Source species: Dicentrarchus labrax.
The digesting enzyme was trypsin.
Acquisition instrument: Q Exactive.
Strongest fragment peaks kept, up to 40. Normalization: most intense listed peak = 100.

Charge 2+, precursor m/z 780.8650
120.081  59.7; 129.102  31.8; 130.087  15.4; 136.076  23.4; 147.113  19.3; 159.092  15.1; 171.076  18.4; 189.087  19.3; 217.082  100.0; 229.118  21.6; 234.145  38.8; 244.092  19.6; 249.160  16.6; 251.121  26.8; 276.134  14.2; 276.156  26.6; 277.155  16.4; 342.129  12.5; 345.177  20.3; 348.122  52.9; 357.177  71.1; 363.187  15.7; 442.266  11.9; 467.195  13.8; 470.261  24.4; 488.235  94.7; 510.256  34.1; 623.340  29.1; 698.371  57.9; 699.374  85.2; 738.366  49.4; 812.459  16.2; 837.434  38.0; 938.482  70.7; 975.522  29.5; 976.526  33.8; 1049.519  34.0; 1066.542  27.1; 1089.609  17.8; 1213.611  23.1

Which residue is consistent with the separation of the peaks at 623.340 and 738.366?
The gap is 115.026, which matches aspartate (D), residue mass 115.027.

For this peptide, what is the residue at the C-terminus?
That is lysine (K).

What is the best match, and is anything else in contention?
TDMFQTVDLFESK, almost certain, 99%

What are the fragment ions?
- 120.081: immonium F
- 129.102: y(1)-H2O
- 130.087: y(1)-NH3
- 147.113: y(1)
- 189.087: a(2)
- 217.082: b(2)
- 229.118: internal DL
- 234.145: y(2)
- 276.134: internal FQ
- 345.177: y(3)-H2O
- 348.122: b(3)
- 363.187: y(3)
- 510.256: y(4)
- 623.340: y(5)
- 738.366: y(6)
- 837.434: y(7)
- 938.482: y(8)
- 1049.519: y(9)-NH3
- 1066.542: y(9)
- 1213.611: y(10)

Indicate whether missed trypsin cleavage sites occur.
Zero.

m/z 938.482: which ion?
The ion y(8) gives the peak at m/z 938.482; it corresponds to the last 8 residues (TVDLFESK), charge 1+.

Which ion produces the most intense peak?
The ion observed at m/z 217.082 is b(2). It represents the first 2 residues (TD), charge 1+.

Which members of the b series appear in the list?
b2 and b3.